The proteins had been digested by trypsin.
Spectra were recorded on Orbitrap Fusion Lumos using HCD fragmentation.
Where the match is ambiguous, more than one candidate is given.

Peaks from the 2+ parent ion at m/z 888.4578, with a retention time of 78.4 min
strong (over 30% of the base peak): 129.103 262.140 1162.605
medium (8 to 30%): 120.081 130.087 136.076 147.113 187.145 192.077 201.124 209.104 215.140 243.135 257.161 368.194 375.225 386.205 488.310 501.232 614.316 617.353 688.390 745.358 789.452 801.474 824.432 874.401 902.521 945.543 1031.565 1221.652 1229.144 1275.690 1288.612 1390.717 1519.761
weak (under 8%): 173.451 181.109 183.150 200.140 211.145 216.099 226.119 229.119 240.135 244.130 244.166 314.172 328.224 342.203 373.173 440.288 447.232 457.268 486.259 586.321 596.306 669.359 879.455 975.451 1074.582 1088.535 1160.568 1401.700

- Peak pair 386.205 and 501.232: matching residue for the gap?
  Spacing 115.027 -> aspartate (D), residue mass 115.027.

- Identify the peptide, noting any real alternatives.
  1. GAKEDLMETIAELIDK [high, 99%]

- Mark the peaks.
  129.10 [y1-18], 130.09 [y1-17], 147.11 [y1], 200.14 [internal-AK], 201.12 [internal-DL-28], 229.12 [internal-DL], 240.14 [b3-17], 243.14 [internal-EL], 244.13 [y2-18], 257.16 [b3], 262.14 [y2], 314.17 [internal-IAE], 342.20 [internal-LID], 368.19 [b4-18], 373.17 [internal-KED], 375.23 [y3], 386.21 [b4], 486.26 [internal-KEDL], 488.31 [y4], 501.23 [b5], 586.32 [a6], 596.31 [b6-18], 614.32 [b6], 617.35 [y5], 688.39 [y6], 745.36 [b7], 801.47 [y7], 824.43 [y14(2+)], 874.40 [b8], 879.46 [precursor-18(2+)], 902.52 [y8], 975.45 [b9], 1031.57 [y9], 1088.54 [b10], 1162.61 [y10], 1275.69 [y11], 1288.61 [b12], 1390.72 [y12], 1401.70 [b13], 1519.76 [y13]
Likely interfering peptide: TLLEVFEGVPTFSLPK (2+, m/z 888.99): 215.14 [b2], 244.17 [y2], 328.22 [b3], 457.27 [b4], 789.45 [y7], 945.54 [y9], 1074.58 [y10], 1221.65 [y11]